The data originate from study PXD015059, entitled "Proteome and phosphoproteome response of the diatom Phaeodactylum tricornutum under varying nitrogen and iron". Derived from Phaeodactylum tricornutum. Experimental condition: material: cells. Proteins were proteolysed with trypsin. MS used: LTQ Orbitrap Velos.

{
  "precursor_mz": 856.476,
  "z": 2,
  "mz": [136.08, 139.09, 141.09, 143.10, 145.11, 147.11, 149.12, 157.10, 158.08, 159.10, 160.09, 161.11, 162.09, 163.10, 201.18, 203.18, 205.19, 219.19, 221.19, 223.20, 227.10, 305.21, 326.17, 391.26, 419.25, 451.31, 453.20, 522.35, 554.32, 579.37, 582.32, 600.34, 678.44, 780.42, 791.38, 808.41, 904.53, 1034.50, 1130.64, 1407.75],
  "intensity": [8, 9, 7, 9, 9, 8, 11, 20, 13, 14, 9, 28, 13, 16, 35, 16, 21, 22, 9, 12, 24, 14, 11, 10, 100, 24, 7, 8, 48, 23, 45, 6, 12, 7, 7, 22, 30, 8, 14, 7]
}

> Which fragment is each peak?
{"b1": 419.25, "a2": 554.32, "b2": 582.32, "y6": 904.53, "y1": 451.31, "PE internal": 227.10, "y3": 579.37, "b4": 808.41, "VG internal": 157.10, "y8": 1130.64, "cleaved tag": 305.21, "y4": 678.44, "PEV internal": 326.17, "a1": 391.26, "y2": 522.35, "b6": 1034.50, "Y immonium": 136.08, "b4-NH3": 791.38, "a4": 780.42}

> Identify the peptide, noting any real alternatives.
[iTRAQ8plex]-NYPEPEVGAK[iTRAQ8plex]
Conf.: near certain

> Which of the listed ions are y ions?
y1, y2, y3, y4, y6 and y8.

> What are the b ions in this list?
b1, b2, b4 and b6.